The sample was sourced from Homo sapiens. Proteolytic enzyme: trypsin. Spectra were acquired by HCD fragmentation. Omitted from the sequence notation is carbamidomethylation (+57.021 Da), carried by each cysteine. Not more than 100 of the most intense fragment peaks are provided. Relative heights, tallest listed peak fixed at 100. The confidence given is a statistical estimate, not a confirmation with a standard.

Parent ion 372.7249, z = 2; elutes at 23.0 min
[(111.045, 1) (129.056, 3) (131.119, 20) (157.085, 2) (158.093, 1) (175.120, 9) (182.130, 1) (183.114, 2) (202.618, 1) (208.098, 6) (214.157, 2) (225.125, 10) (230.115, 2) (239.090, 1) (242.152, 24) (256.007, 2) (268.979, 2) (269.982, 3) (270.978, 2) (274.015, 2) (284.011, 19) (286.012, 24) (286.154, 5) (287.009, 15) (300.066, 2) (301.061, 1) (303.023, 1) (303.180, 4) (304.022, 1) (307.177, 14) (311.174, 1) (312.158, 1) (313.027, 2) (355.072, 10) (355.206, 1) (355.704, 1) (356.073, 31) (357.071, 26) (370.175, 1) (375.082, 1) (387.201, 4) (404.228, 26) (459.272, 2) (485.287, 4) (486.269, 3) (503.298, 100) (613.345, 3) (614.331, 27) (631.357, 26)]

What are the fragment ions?
175.12 [y1]; 303.18 [y2]; 404.23 [y3]; 503.30 [y4]; 631.36 [y5]; 242.15 [b2]; 158.09 [y1-NH3]; 286.15 [y2-NH3]; 387.20 [y3-NH3]; 485.29 [y4-H2O]; 486.27 [y4-NH3]; 613.35 [y5-H2O]; 614.33 [y5-NH3]; 307.18 [y5-H2O++]; 225.13 [b2-NH3]; 214.16 [a2]; 230.12 [internal-TQ]

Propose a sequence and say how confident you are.
LQVTQR 0.99

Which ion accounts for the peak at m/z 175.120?
m/z 175.120 is y1: the last residue (R), charge 1+.

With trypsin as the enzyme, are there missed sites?
None were missed.

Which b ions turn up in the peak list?
b2.